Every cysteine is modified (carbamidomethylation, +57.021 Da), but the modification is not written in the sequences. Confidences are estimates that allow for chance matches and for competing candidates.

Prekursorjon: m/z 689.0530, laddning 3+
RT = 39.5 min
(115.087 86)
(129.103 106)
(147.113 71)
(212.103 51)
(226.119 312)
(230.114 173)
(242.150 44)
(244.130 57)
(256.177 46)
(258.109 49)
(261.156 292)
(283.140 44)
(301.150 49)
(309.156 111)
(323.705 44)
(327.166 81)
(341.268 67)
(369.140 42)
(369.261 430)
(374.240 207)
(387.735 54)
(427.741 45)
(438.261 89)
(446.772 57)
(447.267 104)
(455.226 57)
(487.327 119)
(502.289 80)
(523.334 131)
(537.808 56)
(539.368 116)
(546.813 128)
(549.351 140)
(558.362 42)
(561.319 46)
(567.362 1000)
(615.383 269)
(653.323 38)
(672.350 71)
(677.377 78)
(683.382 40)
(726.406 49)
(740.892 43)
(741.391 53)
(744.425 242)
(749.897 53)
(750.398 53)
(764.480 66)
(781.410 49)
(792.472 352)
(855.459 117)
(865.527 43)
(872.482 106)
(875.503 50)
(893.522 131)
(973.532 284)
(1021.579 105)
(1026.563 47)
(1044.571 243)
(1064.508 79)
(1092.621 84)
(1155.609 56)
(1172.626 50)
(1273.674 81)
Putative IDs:
1. RVLPTPQTQATQEGALLNK - 99%
Chemical formula: C89H153N27O29
Calculated mass: 2064.1328 Da
Error: +2.1 ppm
Intensity explained: 92%
Cleavages seen: 15 of 18
Protein: Protein 4.2 (EPB42, P16452)
Position in protein: 226-244
Species: Homo sapiens
Neutral mass: 2064.137 Da
Residues the ladder does not order: R1-V2, P4-T5, P6-Q7
Assignments:
147.113	y1 +K
261.156	y2 +N
374.240	y3 +L
487.327	y4 +L
558.362	y5 +A
615.383	y6 +G
744.425	y7 +E
872.482	y8 +Q
973.532	y9 +T
1044.571	y10 +A
1172.626	y11 +Q
1273.674	y12 +T
749.897	y14++ +PQ
256.177	b2 +RV
369.261	b3 +L
567.362	b5 +PT
792.472	b7 +PQ
893.522	b8 +T
447.267	b8++
1021.579	b9 +Q
1092.621	b10 +A
546.813	b10++
129.103	y1-H2O
244.130	y2-NH3
855.459	y8-NH3
427.741	y8-H2O++
1026.563	y10-H2O
1155.609	y11-NH3
740.892	y14-H2O++
741.391	y14-NH3++
549.351	b5-H2O
323.705	b6-H2O++
387.735	b7-H2O++
875.503	b8-H2O
438.261	b8-H2O++
502.289	b9-H2O++
537.808	b10-H2O++
781.410	b15-NH3++
341.268	a3
539.368	a5
764.480	a7
865.527	a8
683.382	p-NH3+++
212.103	int QT-H2O
226.119	int PQ
230.114	int QT
242.150	int GAL
258.109	int QE
283.140	int TQA-H2O
301.150	int TQA
309.156	int TPQ-H2O
327.166	int TPQ
455.226	int PQTQ
653.323	int PTPQTQ
750.398	y14++ isotope

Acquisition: Species: Homo sapiens. Note that fragmentation was by HCD.